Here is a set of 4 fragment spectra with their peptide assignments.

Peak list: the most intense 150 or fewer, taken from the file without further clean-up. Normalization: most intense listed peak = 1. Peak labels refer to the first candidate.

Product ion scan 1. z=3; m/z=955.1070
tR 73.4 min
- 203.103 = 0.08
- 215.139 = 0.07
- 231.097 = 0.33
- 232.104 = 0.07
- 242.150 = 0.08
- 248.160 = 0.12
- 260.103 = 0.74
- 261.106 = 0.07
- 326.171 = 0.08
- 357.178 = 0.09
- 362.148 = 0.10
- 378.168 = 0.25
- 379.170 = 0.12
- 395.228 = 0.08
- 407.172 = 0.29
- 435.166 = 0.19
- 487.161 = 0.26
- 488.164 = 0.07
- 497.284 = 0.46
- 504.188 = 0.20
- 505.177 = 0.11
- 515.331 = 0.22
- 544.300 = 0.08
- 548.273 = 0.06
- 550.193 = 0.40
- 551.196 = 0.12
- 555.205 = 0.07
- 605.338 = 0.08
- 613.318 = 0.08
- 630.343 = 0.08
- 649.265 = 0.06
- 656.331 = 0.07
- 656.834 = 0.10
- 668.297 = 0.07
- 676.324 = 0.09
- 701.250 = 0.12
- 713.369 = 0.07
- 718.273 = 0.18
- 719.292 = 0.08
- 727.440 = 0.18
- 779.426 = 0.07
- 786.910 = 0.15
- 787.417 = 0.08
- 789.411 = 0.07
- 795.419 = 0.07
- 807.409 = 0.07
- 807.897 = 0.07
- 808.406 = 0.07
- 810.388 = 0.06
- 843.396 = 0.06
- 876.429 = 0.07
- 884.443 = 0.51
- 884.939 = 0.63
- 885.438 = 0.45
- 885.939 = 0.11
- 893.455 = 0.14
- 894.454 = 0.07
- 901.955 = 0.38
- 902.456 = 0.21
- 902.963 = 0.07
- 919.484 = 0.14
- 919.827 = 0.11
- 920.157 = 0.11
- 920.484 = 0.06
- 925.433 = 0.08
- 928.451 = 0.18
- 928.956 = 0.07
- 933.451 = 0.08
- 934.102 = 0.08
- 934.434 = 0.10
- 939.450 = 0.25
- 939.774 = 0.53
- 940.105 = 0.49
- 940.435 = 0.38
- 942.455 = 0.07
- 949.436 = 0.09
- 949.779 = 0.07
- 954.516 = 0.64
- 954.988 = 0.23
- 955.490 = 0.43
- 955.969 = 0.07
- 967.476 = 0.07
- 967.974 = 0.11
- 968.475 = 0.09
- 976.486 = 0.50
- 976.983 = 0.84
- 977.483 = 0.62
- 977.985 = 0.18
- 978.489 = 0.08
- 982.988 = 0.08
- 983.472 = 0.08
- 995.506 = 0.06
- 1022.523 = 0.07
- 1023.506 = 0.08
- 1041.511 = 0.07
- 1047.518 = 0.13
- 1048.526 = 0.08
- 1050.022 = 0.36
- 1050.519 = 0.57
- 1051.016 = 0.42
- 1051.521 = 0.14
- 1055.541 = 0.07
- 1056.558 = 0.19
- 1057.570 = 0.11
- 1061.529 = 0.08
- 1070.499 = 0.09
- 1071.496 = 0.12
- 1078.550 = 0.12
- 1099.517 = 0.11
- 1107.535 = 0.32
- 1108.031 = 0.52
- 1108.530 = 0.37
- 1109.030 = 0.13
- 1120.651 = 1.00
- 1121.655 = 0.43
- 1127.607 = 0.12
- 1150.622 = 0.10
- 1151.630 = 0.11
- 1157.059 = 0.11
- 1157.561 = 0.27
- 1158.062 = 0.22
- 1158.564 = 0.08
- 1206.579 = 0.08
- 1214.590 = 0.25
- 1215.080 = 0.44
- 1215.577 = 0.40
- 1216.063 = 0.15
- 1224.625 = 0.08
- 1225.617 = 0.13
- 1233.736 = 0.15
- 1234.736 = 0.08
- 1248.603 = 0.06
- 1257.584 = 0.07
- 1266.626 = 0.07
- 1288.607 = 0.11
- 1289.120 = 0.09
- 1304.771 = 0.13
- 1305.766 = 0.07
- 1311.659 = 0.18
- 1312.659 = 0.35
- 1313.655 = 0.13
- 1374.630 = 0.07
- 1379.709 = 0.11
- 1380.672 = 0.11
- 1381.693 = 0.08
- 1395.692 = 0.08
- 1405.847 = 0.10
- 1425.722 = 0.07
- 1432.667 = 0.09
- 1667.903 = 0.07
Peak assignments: 515.331 y4, 807.897 y14(2+), 810.388 y22(3+), 884.939 y16(2+), 885.438 y16(2+) iso1, 885.939 y16(2+) iso2, 928.451 y17(2+), 928.956 y17(2+) iso1, 949.436 prec-17(3+), 949.779 prec-17(3+) iso1, 967.974 y18-18(2+), 968.475 y18-18(2+) iso1, 976.983 y18(2+), 977.483 y18(2+) iso1, 977.985 y18(2+) iso2, 978.489 y18(2+) iso3, 1023.506 y8, 1041.511 y19-18(2+), 1050.519 y19(2+), 1051.016 y19(2+) iso1, 1051.521 y19(2+) iso2, 1099.517 y20-17(2+), 1108.031 y20(2+), 1108.530 y20(2+) iso1, 1109.030 y20(2+) iso2, 1157.561 y21(2+), 1158.062 y21(2+) iso1, 1158.564 y21(2+) iso2, 1215.080 y22(2+), 1215.577 y22(2+) iso1, 1248.603 y10-18, 1266.626 y10, 1288.607 y23(2+), 1289.120 y23(2+) iso1, 1380.672 y12
Match: TWFDVDFPSPGPHGGDKETYN[+0.9840]NIIR
Reliability: 0.90
PTMs: deamidation on N21
Monoisotopic mass: 2862.3249 Da
Order not shown by the fragments: T1-W2, P10-G11, P12-H13, D16-K17, E18-N21, N22-R25

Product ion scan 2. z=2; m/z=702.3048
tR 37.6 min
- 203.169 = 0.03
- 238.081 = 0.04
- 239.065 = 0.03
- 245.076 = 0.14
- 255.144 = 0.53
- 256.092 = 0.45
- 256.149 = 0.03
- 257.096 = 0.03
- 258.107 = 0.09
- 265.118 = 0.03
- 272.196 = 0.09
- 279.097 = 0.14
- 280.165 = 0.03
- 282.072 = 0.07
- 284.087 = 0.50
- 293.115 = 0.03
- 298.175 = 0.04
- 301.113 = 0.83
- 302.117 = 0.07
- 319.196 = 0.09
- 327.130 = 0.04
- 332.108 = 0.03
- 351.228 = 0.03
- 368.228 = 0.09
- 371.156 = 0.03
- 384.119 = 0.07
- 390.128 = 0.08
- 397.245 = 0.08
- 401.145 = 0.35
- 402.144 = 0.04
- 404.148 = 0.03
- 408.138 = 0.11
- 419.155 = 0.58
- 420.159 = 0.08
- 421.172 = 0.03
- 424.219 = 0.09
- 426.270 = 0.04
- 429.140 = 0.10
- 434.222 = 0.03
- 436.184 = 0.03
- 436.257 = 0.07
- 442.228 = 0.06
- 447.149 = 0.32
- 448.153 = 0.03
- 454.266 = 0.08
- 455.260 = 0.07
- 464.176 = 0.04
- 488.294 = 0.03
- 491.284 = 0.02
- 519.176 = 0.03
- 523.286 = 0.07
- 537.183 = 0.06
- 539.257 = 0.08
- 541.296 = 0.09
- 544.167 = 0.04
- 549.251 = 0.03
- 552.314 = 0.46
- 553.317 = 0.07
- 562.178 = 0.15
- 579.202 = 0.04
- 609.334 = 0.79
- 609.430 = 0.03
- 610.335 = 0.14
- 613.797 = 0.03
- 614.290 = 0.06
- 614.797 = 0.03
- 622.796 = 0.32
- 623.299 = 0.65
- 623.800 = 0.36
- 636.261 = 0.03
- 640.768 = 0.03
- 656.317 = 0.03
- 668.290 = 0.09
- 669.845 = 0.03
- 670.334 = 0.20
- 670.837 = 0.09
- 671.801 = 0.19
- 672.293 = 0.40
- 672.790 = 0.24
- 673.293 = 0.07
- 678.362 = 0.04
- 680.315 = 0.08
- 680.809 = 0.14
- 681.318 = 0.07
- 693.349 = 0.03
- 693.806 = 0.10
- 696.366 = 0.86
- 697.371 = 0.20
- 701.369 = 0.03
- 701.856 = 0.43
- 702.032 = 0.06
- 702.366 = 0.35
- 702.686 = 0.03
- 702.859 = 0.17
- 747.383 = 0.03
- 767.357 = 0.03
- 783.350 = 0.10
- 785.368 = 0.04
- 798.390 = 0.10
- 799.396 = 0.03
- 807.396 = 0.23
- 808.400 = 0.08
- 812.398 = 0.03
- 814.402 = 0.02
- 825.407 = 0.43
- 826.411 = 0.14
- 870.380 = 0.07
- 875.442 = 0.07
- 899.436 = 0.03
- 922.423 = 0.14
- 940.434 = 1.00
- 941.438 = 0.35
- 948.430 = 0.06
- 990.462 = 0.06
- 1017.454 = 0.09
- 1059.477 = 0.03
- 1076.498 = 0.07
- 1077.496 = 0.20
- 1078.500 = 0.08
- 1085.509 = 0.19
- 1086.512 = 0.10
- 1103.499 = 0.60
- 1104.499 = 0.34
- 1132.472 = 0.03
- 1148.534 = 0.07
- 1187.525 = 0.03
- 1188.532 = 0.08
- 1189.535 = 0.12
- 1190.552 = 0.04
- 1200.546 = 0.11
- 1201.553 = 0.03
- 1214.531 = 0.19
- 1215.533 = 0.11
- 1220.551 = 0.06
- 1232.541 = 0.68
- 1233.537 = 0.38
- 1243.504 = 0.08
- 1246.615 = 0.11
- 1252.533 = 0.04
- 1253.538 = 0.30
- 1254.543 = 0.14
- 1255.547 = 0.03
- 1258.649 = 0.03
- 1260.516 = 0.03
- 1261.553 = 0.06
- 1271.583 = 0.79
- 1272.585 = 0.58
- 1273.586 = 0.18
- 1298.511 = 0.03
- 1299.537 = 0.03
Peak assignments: 245.076 int. DE, 255.144 y2, 256.149 y2 iso1, 279.097 int. YD, 280.165 int. PSI-18, 284.087 b2-17, 298.175 int. PSI, 301.113 b2, 302.117 b2 iso1, 332.108 int. DES, 368.228 y3, 371.156 int. ESGP, 390.128 int. EYD-18, 397.245 int. PSIV, 408.138 int. EYD, 436.184 a3, 447.149 b3-17, 448.153 b3-17 iso1, 455.260 y4, 464.176 b3, 537.183 int. EYDE, 552.314 y5, 553.317 y5 iso1, 562.178 b4-17, 579.202 b4, 609.334 y6, 610.335 y6 iso1, 696.366 y7, 697.371 y7 iso1, 807.396 y8-18, 808.400 y8-18 iso1, 825.407 y8, 826.411 y8 iso1, 922.423 y9-18, 940.434 y9, 941.438 y9 iso1, 1103.499 y10, 1104.499 y10 iso1, 1214.531 y11-18, 1215.533 y11-18 iso1, 1232.541 y11, 1233.537 y11 iso1
Match: [+43.0058]-QEYDESGPSIVH
Reliability: 0.99
PTMs: carbamylation on the N-terminus
Monoisotopic mass: 1402.6001 Da
Order not shown by the fragments: V11-H12

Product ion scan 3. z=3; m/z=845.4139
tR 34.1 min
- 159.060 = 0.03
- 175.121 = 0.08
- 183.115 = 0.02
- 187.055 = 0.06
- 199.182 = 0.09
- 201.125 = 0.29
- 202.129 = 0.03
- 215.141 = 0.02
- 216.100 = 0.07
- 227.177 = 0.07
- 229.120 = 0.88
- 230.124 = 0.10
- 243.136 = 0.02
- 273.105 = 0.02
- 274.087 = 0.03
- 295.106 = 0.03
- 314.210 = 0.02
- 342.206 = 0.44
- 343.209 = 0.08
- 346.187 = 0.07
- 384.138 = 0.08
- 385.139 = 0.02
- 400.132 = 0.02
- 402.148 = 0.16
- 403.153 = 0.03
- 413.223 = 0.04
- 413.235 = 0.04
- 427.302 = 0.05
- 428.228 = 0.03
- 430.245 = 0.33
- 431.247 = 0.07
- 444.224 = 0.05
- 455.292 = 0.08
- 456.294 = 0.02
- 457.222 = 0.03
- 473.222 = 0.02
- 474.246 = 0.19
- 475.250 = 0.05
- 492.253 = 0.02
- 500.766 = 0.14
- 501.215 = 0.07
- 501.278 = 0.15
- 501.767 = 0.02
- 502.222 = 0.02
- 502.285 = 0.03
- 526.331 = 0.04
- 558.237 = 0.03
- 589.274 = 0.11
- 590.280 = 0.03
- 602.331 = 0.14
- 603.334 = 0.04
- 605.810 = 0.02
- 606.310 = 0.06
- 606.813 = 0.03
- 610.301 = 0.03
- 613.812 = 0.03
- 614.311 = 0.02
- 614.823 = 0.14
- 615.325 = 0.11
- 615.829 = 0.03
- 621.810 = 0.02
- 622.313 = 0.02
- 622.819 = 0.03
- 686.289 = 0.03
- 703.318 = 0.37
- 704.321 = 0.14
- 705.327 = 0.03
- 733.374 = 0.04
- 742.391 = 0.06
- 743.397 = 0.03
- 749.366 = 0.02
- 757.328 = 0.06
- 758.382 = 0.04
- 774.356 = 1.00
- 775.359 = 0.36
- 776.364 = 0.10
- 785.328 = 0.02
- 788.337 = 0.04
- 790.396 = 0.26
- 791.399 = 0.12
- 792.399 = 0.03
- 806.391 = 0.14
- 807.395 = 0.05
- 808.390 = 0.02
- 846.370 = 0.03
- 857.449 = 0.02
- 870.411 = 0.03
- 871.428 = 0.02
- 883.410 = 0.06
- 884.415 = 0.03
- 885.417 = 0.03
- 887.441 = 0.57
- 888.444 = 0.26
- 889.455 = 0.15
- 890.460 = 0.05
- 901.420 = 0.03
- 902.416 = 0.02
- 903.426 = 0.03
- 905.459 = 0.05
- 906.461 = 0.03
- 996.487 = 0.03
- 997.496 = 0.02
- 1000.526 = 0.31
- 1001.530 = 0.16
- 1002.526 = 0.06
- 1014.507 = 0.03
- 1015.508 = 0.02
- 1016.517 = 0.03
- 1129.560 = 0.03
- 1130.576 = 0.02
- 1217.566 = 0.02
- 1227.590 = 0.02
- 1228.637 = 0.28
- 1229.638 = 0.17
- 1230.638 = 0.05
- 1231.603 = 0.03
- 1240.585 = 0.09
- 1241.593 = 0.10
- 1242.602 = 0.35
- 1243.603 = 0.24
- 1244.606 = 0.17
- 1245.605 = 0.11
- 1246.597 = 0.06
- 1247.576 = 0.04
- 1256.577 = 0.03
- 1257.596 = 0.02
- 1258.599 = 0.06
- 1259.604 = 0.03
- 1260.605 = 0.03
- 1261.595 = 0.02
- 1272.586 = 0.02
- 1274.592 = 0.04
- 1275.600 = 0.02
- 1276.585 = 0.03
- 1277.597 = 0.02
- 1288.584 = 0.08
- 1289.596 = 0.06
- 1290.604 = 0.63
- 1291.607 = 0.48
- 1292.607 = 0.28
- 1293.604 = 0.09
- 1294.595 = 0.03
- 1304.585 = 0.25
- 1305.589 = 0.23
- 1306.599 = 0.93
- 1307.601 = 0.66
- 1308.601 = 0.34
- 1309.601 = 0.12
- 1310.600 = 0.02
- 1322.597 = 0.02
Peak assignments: 175.121 y1, 199.182 int. II-28, 201.125 int. VE-28, 202.129 int. VE-28 iso1, 215.141 int. EI-28, 227.177 int. II, 229.120 int. VE, 230.124 int. VE iso1, 243.136 int. EI, 342.206 int. VEI, 343.209 int. VEI iso1, 346.187 y3, 444.224 y8(2+), 455.292 int. VEII, 456.294 int. VEII iso1, 457.222 y4-17, 474.246 y4, 475.250 y4 iso1, 492.253 y9-17(2+), 500.766 y9(2+), 589.274 y5, 590.280 y5 iso1, 606.310 y11-17(2+), 606.813 y11-17(2+) iso1, 614.823 y11(2+), 615.325 y11(2+) iso1, 615.829 y11(2+) iso2, 686.289 y6-17, 703.318 y6, 704.321 y6 iso1, 705.327 y6 iso2, 757.328 y7-17, 774.356 y7, 775.359 y7 iso1, 776.364 y7 iso2, 870.411 y8-17, 887.441 y8, 888.444 y8 iso1, 889.455 y8 iso2, 890.460 y8 iso3, 1000.526 y9, 1001.530 y9 iso1, 1002.526 y9 iso2, 1129.560 y10, 1228.637 y11, 1229.638 y11 iso1, 1230.638 y11 iso2
Match: [+43.0058]-YSC[+57.0215]VGVFQHGKVEIIANDQGNR
Reliability: 0.90
PTMs: carbamylation on the N-terminus and carbamidomethylation on C3
Monoisotopic mass: 2533.2132 Da
Order not shown by the fragments: Y1-K11, G20-N21

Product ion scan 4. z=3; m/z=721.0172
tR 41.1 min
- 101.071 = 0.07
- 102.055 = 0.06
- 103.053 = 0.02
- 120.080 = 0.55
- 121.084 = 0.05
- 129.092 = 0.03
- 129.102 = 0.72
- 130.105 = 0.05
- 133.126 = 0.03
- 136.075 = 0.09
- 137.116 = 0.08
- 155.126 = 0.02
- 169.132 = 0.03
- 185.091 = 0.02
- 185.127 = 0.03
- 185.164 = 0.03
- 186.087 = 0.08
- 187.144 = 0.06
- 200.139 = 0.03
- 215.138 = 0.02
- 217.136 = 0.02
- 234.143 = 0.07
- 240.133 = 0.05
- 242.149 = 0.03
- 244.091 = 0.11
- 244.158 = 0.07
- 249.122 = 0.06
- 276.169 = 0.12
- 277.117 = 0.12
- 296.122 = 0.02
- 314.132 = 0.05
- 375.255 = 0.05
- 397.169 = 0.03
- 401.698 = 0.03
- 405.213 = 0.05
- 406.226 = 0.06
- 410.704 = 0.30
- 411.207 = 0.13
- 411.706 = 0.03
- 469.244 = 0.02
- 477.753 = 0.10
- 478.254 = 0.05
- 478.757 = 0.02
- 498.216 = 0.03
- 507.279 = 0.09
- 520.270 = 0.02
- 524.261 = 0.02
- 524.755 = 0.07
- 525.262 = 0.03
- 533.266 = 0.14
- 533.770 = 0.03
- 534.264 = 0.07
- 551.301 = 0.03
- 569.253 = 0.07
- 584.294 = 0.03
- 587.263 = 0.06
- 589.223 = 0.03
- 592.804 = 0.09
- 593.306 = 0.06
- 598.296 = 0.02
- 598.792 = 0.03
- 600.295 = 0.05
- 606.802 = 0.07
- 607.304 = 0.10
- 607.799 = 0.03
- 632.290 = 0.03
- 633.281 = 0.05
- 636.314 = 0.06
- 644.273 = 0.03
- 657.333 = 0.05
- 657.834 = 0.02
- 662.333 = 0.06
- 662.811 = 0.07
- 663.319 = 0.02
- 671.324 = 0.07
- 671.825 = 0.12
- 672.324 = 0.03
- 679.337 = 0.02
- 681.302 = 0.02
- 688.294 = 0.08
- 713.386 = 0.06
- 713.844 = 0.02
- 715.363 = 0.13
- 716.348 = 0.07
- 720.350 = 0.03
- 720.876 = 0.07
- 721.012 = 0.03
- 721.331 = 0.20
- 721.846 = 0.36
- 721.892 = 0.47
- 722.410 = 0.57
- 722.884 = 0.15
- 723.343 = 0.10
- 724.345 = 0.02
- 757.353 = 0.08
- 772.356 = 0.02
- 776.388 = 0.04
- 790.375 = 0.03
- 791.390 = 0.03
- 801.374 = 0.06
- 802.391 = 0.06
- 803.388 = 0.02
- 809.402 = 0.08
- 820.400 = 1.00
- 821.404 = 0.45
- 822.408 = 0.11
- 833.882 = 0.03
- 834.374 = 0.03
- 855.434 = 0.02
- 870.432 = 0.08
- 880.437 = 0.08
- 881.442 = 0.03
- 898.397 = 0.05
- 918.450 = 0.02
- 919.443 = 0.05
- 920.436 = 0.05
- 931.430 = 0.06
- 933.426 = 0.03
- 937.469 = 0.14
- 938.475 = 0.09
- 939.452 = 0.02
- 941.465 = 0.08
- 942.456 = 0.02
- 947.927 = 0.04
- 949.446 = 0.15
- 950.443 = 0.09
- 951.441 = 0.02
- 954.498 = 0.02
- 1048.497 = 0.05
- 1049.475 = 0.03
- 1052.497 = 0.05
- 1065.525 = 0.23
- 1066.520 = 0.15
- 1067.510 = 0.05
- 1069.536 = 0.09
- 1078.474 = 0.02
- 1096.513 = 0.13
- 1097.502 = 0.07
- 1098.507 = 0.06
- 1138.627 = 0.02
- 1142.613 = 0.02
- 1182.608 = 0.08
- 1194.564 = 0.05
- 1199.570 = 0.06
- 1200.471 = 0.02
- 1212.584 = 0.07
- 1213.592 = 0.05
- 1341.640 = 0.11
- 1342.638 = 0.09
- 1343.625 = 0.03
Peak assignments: 101.071 imm(Q), 102.055 imm(E), 120.080 imm(F), 121.084 imm(F) iso1, 185.091 int. PS, 186.087 int. GQ, 200.139 int. AK, 234.143 y2, 249.122 int. FE-28, 276.169 b2, 277.117 int. FE, 296.122 int. EPS-18, 314.132 int. EPS, 401.698 y8-18(2+), 405.213 b3, 406.226 y4, 410.704 y8(2+), 411.207 y8(2+) iso1, 411.706 y8(2+) iso2, 469.244 b8(2+), 507.279 y5, 524.261 b9-18(2+), 524.755 b9-17(2+), 533.266 b9(2+), 533.770 b9(2+) iso1, 587.263 int. PSETTA, 598.296 b10-17(2+), 598.792 b10-17(2+) iso1, 606.802 b10(2+), 607.304 b10(2+) iso1, 632.290 y12-18(2+), 636.314 y6, 662.811 b11-17(2+), 663.319 b11-17(2+) iso1, 671.324 b11(2+), 721.012 prec(3+), 723.343 y7, 724.345 y7 iso1, 791.390 b6-18, 802.391 y8-18, 803.388 y8-18 iso1, 809.402 b6, 820.400 y8, 821.404 y8 iso1, 822.408 y8 iso2, 880.437 b7, 881.442 b7 iso1, 931.430 y9-18, 937.469 b8, 938.475 b8 iso1, 949.446 y9, 950.443 y9 iso1, 951.441 y9 iso2, 1048.497 b9-17, 1065.525 b9, 1066.520 b9 iso1, 1096.513 y10, 1194.564 b10-18, 1212.584 b10, 1213.592 b10 iso1, 1341.640 b11, 1342.638 b11 iso1
Match: FKEKFEAGQFEPSETTAKS
Reliability: 0.99
PTMs: none
Monoisotopic mass: 2160.0375 Da
Order not shown by the fragments: F1-K2, K4-E6, T16-A17, K18-S19

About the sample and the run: Organism of origin: Homo sapiens. These are HCD spectra.